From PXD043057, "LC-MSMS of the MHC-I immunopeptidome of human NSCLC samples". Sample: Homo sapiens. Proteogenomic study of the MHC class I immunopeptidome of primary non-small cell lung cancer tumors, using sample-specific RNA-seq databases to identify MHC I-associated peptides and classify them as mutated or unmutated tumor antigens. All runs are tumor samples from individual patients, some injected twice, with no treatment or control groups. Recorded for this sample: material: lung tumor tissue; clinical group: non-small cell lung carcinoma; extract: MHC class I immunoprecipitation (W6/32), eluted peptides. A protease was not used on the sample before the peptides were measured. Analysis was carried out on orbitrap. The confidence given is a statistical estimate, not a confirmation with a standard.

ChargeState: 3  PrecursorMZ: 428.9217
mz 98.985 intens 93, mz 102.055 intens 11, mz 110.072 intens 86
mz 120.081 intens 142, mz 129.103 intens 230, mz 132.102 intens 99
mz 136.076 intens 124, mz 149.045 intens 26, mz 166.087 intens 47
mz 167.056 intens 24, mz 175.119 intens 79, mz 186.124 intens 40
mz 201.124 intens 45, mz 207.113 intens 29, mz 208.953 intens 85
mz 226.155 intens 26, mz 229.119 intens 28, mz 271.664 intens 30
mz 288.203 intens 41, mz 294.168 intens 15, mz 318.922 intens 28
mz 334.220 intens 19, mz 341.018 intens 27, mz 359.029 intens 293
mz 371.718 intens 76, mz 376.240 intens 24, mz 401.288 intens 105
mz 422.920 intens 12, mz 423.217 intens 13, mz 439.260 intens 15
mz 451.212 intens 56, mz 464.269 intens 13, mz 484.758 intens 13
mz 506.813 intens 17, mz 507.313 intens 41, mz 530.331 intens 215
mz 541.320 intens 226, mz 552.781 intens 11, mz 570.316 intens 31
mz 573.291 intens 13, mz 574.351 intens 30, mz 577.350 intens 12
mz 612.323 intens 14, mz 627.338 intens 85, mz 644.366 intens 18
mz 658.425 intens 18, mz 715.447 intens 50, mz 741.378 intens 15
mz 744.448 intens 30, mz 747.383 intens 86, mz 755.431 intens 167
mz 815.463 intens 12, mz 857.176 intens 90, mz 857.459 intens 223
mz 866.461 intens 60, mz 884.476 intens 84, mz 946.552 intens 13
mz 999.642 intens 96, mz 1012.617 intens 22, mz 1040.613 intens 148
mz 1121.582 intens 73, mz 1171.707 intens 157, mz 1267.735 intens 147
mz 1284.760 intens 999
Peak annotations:
1284.760: prec
530.331: y4
755.431: b6
136.076: Y immonium
401.288: y3
110.072: H immonium
627.338: b5
884.476: b7
175.119: y1
866.461: b7-18
715.447: y6
288.203: y2
570.316: b4
574.351: y9(2+)
229.119: b3(2+)
658.425: y5
294.168: b2
422.920: prec-18(3+)
102.055: E immonium
Peptide matches:
1. HRYLGKEILR [99%]
Modifications: none
Calculated mass: 1283.7462 Da
Cleavages seen: 9 of 9
Protein's organism: Homo sapiens
Measured neutral mass: 1283.743 Da
Stretches of unproven order: none